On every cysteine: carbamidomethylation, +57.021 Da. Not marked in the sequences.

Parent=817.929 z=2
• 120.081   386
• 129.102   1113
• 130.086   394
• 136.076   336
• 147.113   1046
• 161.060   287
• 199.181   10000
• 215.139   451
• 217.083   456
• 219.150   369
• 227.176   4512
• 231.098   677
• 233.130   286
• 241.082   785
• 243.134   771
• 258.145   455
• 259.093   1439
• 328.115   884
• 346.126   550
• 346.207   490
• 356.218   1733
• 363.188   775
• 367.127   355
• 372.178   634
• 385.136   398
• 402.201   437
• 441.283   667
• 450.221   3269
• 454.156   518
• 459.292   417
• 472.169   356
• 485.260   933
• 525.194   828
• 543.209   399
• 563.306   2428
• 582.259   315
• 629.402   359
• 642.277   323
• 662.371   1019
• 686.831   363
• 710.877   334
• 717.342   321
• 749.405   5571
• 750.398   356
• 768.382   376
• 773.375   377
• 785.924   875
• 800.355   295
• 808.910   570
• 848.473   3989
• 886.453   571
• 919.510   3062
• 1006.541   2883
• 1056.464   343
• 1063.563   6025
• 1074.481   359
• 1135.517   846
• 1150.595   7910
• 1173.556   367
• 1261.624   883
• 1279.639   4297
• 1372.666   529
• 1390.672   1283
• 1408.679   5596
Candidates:
1. LIEESGSAVSVLSSEK	almost certain
Modifications: none
Intensity explained: 85%
Backbone bonds with an ion: 13 of 15
From protein: Pentatricopeptide repeat-containing protein (KIW84_066295, A0A9D5A8F1)
Protein positions: 116-131
Neutral mass: 1633.843 Da
Residues whose order the peaks leave open: S14-E15
Fragment annotation: y1-H2O (129.102), y1-NH3 (130.086), y1 (147.113), a2 (199.181), int. IE-CO (215.139), int. ES (217.083), b2 (227.176), int. EE-CO (231.098), int. EE-H2O (241.082), int. IE (243.134), y2-H2O (258.145), int. EE (259.093), int. EES-H2O (328.115), int. EES (346.126), b3 (356.218), y3 (363.188), int. IEE (372.178), y4 (450.221), b4 (485.260), y5 (563.306), y6 (662.371), y7 (749.405), y8 (848.473), b9 (886.453), y9 (919.510), y10 (1006.541), y11 (1063.563), y12 (1150.595), y13-H2O (1261.624), y13 (1279.639), y14-H2O (1390.672), y14 (1408.679)

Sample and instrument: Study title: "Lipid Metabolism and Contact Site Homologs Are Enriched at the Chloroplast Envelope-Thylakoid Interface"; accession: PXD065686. The sample was sourced from Lathyrus oleraceus. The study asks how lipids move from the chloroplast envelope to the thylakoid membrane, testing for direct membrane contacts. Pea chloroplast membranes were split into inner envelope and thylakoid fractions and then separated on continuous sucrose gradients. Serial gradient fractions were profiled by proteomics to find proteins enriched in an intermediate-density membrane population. Recorded for this sample: material: chloroplast membrane fraction; extract: sucrose gradient membrane fraction, in-gel tryptic digest. For digestion, trypsin was used. The experiment used Orbitrap Eclipse as its mass spectrometer.